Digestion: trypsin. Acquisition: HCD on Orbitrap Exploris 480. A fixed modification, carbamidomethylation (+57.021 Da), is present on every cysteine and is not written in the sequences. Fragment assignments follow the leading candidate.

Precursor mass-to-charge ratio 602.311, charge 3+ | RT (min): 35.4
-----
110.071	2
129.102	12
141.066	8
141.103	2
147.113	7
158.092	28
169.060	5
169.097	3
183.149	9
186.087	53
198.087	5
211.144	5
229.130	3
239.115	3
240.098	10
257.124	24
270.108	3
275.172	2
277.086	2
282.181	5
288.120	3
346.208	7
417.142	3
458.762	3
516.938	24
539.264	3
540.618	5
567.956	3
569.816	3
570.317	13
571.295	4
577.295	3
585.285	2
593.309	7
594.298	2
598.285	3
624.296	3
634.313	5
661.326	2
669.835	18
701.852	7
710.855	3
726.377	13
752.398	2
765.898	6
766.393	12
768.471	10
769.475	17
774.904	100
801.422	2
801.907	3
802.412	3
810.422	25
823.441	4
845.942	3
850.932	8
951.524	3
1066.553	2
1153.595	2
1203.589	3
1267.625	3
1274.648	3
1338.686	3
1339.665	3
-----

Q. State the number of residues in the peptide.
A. Length: 17 residues.

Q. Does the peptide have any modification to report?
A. No, none.

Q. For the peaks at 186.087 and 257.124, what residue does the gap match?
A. The distance between the peaks is 71.037, which fits the residue mass of alanine (A), 71.037.

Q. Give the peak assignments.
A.
ion	m/z
y1 +K	147.11
y2 +Q	275.17
y3 +A	346.21
y5 +YD	624.30
y6 +K	752.40
y8 +KA	951.52
y9 +D	1066.55
y10 +S	1153.60
y10²⁺	577.30
y11 +N	1267.63
y11²⁺	634.31
y12²⁺ +A	669.84
y13²⁺ +L	726.38
y14²⁺ +P	774.90
y14³⁺	516.94
y15²⁺ +A	810.42
y15³⁺	540.62
y16²⁺ +A	845.94
b2 +NA	186.09
b3 +A	257.12
y1-H2O	129.10
y12-NH3²⁺	661.33
y14-H2O²⁺	765.90
y14-NH3²⁺	766.39
y15-H2O²⁺	801.42
y15-NH3²⁺	801.91
b2-NH3	169.06
b3-H2O	239.12
b3-NH3	240.10
a2	158.09
a3	229.13
internal AP-CO	141.10
internal AP	169.10
internal PL-CO	183.15
internal PL	211.14
internal APL	282.18
internal PLANSD	598.29
y15-NH3²⁺ isotope	802.41

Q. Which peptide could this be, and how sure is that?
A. NAAPLANSDKAKYDAQK
Match confidence: 0.99